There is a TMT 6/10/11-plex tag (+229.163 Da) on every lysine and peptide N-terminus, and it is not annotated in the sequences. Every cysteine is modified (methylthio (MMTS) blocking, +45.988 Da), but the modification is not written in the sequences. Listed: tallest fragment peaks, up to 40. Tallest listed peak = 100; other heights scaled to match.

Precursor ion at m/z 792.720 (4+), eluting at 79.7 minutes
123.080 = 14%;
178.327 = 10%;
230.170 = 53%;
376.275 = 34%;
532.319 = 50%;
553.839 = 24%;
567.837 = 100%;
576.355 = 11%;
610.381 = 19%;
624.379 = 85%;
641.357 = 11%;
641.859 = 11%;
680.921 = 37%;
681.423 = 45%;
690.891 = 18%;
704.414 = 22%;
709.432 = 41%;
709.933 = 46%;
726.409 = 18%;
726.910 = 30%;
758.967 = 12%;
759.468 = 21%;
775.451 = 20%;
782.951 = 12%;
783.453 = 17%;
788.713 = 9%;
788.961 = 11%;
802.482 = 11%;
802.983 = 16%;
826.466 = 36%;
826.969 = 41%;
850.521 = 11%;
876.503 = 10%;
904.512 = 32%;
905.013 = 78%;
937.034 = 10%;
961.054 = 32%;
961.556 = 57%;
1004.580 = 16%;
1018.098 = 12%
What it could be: {"SKFGANAILGVSLAVCKAGAAEK": 0.99}
Modified residues: only the fixed ones | Formula: C130[13C]16H247N31[15N]4O37S2 | Calculated mass: 3166.8382 Da | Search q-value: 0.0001 | From protein: Beta-enolase (Eno3, P21550) | Protein positions: 104-126 | Taxon: Mus musculus | Observed mass: 3166.851 Da | Residues the ladder does not order: S1-N6, C16-K17, G19-A20, A21-E22
Marked peaks: b7^2 = 567.84; b8^2 = 624.38; y15^2 13C = 961.56; whole tag = 230.17; b6^2 = 532.32; b10^2 13C = 709.93; b9^2 13C = 681.42; b10^2 = 709.43; y12^2 13C = 826.97; b9^2 = 680.92; y12^2 = 826.47; y1 = 376.28; y14^2 = 904.51; y15^2 = 961.05; y10^2 13C = 726.91; y5 = 704.41; b11^2 13C = 759.47; y6 = 775.45; y10^2 = 726.41; y9^2 = 690.89; y11^2 13C = 783.45; b12^2 13C = 802.98; y11^2 = 782.95; b11^2 = 758.97; y8^2 13C = 641.86; y8^2 = 641.36; b12^2 = 802.48; y3 = 576.36

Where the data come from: The sample analysed here came from Mus musculus. Experimental condition: strain: C57BL/6J; material: quadriceps muscle; extract: TiO2 phosphopeptide enrichment (acetyl-lysine flow-through); sex: male; mixed groups: young, aged, aged + Corylin, pooled reference. enzyme=trypsin. Analysis was carried out on Orbitrap Fusion Lumos.